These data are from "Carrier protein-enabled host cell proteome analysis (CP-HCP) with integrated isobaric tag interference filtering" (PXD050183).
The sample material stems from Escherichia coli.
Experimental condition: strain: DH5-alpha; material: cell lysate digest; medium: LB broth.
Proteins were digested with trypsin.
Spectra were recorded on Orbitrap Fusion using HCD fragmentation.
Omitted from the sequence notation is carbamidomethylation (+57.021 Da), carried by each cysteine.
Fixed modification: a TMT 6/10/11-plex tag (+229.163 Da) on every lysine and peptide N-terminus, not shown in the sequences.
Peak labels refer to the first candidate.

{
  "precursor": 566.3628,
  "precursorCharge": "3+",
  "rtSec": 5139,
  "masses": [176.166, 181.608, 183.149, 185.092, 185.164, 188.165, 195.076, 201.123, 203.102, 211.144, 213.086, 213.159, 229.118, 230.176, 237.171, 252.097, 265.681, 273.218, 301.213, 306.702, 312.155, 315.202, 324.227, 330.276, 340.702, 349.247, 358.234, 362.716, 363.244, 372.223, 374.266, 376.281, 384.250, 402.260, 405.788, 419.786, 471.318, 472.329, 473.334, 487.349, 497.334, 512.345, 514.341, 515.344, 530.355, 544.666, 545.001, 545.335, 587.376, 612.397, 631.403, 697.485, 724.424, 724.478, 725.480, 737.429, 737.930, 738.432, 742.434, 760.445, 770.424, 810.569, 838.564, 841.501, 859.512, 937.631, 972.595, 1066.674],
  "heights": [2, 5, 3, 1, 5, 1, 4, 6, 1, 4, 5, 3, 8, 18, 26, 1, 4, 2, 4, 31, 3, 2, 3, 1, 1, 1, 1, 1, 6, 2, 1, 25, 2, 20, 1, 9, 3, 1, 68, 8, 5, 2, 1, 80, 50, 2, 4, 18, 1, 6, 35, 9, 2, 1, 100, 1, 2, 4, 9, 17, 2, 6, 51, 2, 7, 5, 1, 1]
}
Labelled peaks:
376.281 → y1
473.334 → y2
237.171 → y2++
530.355 → y3
265.681 → y3++
631.403 → y4
760.445 → y5
859.512 → y6
972.595 → y7
301.213 → b1
402.260 → b2
515.344 → b3
612.397 → b4
725.480 → b5
838.564 → b6
937.631 → b7
1066.674 → b8
512.345 → y3-H2O
742.434 → y5-H2O
841.501 → y6-H2O
384.250 → b2-H2O
497.334 → b3-H2O
273.218 → a1
374.266 → a2
487.349 → a3
697.485 → a5
810.569 → a6
183.149 → internal IP-CO
185.164 → internal LV-CO
201.123 → internal VE-CO
211.144 → internal IP
213.159 → internal LV
229.118 → internal VE
Rank 1: ATIPLLVETGPK
Assignment confidence: 99%
Mass error: +7.4 ppm
Explained intensity: 80%
Cleavages seen: 11 of 11
Protein: Flavohemoprotein (hmp, Q7ABK6)
Organism: Escherichia coli
Precursor neutral mass: 1696.067 Da
Residues whose order the peaks leave open: none